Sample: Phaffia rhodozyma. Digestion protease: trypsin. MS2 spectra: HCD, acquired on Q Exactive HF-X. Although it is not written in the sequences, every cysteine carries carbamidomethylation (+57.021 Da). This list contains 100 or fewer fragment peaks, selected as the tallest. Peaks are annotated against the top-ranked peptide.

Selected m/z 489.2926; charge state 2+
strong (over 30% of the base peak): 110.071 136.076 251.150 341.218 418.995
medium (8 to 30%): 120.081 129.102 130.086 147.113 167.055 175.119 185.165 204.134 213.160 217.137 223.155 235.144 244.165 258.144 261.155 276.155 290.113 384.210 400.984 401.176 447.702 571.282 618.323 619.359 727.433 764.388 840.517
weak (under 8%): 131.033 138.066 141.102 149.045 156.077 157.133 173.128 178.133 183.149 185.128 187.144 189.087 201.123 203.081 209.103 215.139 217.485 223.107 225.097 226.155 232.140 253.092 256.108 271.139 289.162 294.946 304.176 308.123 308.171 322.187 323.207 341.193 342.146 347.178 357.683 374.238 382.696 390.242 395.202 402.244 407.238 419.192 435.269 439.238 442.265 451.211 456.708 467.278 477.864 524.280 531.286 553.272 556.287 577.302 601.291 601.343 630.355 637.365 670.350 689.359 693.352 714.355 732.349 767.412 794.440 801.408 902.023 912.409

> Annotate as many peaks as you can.
147.113  y1
244.165  y2
341.218  y3
442.265  y4
727.433  y7
840.517  y8
251.150  b2
322.187  b3
435.269  b4
637.365  b6
129.102  y1-18
130.086  y1-17
226.155  y2-18
323.207  y3-18
304.176  b3-18
619.359  b6-18
407.238  b8-18^2
223.155  a2
110.071  imm. H

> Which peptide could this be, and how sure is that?
HLAITTPPK
Certainty: 0.99

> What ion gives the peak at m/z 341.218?
At m/z 341.218 the ion is y3, which denotes the last 3 residues (PPK), charge 1+.

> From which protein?
F-box domain (A0A0F7SMJ0), residues 101 to 109.

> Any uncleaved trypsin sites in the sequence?
The peptide contains none.

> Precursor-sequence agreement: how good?
That is an error of +0.1 ppm, since the calculated m/z is 489.2926.